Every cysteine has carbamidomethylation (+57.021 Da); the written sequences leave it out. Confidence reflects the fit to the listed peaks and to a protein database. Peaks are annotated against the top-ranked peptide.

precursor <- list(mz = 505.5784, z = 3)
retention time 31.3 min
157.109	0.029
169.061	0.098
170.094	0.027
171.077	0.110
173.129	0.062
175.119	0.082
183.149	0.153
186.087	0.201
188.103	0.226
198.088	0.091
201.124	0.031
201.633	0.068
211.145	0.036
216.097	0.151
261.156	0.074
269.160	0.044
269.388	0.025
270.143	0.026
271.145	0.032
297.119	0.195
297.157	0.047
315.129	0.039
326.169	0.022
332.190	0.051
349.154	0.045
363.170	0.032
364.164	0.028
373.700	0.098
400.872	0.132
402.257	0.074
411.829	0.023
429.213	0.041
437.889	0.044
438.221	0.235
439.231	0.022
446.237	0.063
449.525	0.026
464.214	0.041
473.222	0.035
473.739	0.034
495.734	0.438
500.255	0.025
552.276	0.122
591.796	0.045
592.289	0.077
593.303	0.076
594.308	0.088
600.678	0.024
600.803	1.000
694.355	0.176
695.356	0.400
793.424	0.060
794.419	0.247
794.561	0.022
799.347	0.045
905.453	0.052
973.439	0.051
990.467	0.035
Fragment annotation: y1 +R (175.119), y3 +AR (402.257), y3 2+ (201.633), y7 2+ (373.700), y8 2+ +E (438.221), y9 +D (990.467), y9 2+ (495.734), y10 2+ +I (552.276), y11 2+ +P (600.803), y11 3+ (400.872), b3 +EGQ (315.129), y1-H2O (157.109), y4-NH3 (500.255), y8-H2O 2+ (429.213), y9-NH3 (973.439), y11-H2O 2+ (591.796), y11-NH3 2+ (592.289), b2-H2O (169.061), b3-H2O (297.119), int(PI-CO) (183.149), int(GQ) (186.087), int(PI) (211.145), int(PID) (326.169)
Peptide: EGQPIDESAADARR - 0.99
Chemical formula: C60H99N21O25
Share of listed intensity explained: 56%
Bond coverage: 7 of 13
Protein's organism: Ramazzottius varieornatus
Order taken from the database: E1-Q3, S8-D11, A12-R13
Probably co-isolated: NTVTFNANK, 2+, precursor 504.76. Ions: b2 (216.097), y2 (261.156), y3 (332.190), y4 (446.237), y5 (593.303), y6 (694.355), y7 (793.424)

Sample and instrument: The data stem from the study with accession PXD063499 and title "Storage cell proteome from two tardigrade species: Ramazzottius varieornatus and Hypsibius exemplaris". Species in the dataset: Ramazzottius varieornatus and Hypsibius exemplaris. Sample conditions: material: storage cells; treatment: starved 48 h. The sample was digested using trypsin. Note that the data were acquired on Orbitrap Exploris 480 with HCD fragmentation.